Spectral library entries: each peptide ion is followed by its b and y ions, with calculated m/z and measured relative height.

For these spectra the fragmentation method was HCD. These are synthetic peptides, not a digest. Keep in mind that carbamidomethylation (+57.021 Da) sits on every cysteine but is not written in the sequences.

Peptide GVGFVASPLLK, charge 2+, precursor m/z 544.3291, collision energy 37
147.113 / 14 y1+; 157.097 / 60 b2+;
214.119 / 46 b3+; 260.197 / 40 y2+;
361.187 / 13 b4+; 373.281 / 6 y3+;
470.334 / 100 y4+; 557.366 / 38 y5+;
628.403 / 70 y6+; 727.471 / 53 y7+;
874.540 / 5 y8+; 931.561 / 25 y9+

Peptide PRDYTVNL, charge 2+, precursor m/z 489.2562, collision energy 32
132.102 / 31 y1+; 246.145 / 42 y2+;
254.161 / 8 b2+; 266.629 / 3 b4++;
317.153 / 12 b5++; 366.687 / 4 b6++;
369.188 / 11 b3+; 423.709 / 3 b7++;
532.251 / 16 b4+; 633.299 / 100 b5+;
732.367 / 91 b6+; 846.410 / 50 b7+

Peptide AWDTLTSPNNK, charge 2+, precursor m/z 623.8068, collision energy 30
147.113 / 12 y1+; 258.124 / 67 b2+;
261.156 / 8 y2+; 373.151 / 19 b3+;
472.251 / 67 y4+; 474.198 / 14 b4+;
559.283 / 46 y5+; 587.282 / 8 b5+;
660.331 / 78 y6+; 773.415 / 36 y7+;
874.463 / 41 y8+; 989.490 / 100 y9+

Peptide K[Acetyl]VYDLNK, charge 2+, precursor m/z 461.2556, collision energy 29
147.113 / 12 y1+; 261.156 / 20 y2+;
270.181 / 29 b2+; 374.240 / 20 y3+;
433.245 / 6 b3+; 489.267 / 13 y4+;
548.271 / 12 b4+; 652.330 / 100 y5+;
661.356 / 2 b5+; 751.398 / 26 y6+

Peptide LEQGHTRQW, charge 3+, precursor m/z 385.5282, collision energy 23
205.097 / 2 y1+; 243.134 / 14 b2+;
283.140 / 2 b5++; 333.156 / 1 y2+;
364.185 / 8 y5++; 371.193 / 1 b3+;
392.696 / 11 y6++; 428.214 / 2 b4+;
456.725 / 54 y7++; 475.744 / 2 b8++;
489.257 / 4 y3+; 521.247 / 100 y8++;
590.305 / 11 y4+; 727.363 / 3 y5+;
784.385 / 6 y6+

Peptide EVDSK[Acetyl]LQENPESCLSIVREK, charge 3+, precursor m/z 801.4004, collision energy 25
147.113 / 4 y1+; 229.118 / 7 b2+;
344.145 / 3 b3+; 366.224 / 1 y6++;
432.257 / 3 y3+; 502.781 / 1 y8++;
531.325 / 4 y4+; 546.298 / 2 y9++;
601.283 / 4 b5+; 659.345 / 23 y11++;
714.367 / 4 b6+; 716.367 / 21 y12++;
731.441 / 4 y6+; 780.888 / 38 y13++;
844.917 / 78 y14++; 901.459 / 100 y15++;
986.512 / 22 y16++; 1004.556 / 1 y8+;
1030.028 / 23 y17++; 1085.511 / 1 b9+;
1087.542 / 54 y18++; 1091.588 / 5 y9+;
1317.683 / 6 y11+

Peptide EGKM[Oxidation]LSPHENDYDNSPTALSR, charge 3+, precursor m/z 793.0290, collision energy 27
175.119 / 7 y1+; 262.151 / 12 y2+;
315.166 / 7 b3+; 322.690 / 20 y6++;
375.235 / 10 y3+; 380.189 / 5 b7++;
446.272 / 10 y4+; 448.718 / 5 b8++;
462.202 / 5 b4+; 513.240 / 7 b9++;
547.320 / 10 y5+; 570.261 / 5 b10++;
575.286 / 7 b5+; 627.775 / 15 b11++;
644.373 / 100 y6+; 662.318 / 10 b6+;
709.306 / 7 b12++; 731.405 / 32 y7+;
766.820 / 15 b13++; 809.858 / 27 y14++;
823.841 / 7 b14++; 845.448 / 41 y8+;
858.385 / 49 y15++; 867.357 / 10 b15++;
896.429 / 2 b8+; 901.901 / 22 y16++;
958.443 / 12 y17++; 960.474 / 34 y9+;
1031.960 / 20 y18++; 1123.538 / 22 y10+;
1238.565 / 10 y11+; 1352.608 / 15 y12+;
1481.650 / 7 y13+

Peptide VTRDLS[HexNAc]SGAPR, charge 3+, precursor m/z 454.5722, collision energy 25
175.119 / 21 y1+; 244.135 / 11 y5++;
272.172 / 39 y2+; 343.209 / 11 y3+;
400.230 / 74 y4+; 445.733 / 44 y7++;
472.251 / 100 b4+; 487.262 / 80 y5+;
585.336 / 17 b5+

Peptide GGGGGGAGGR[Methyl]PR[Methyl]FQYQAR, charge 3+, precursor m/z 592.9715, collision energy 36
115.050 / 92 b2+; 172.072 / 79 b3+;
175.119 / 100 y1+; 229.093 / 48 b4+;
246.156 / 7 y2+; 286.115 / 20 b5+;
537.278 / 35 y4+; 540.291 / 84 y8++;
665.337 / 14 y5+; 698.333 / 10 b10+;
702.350 / 42 b15++; 801.898 / 24 b17++;
812.405 / 29 y6+; 831.932 / 13 y16++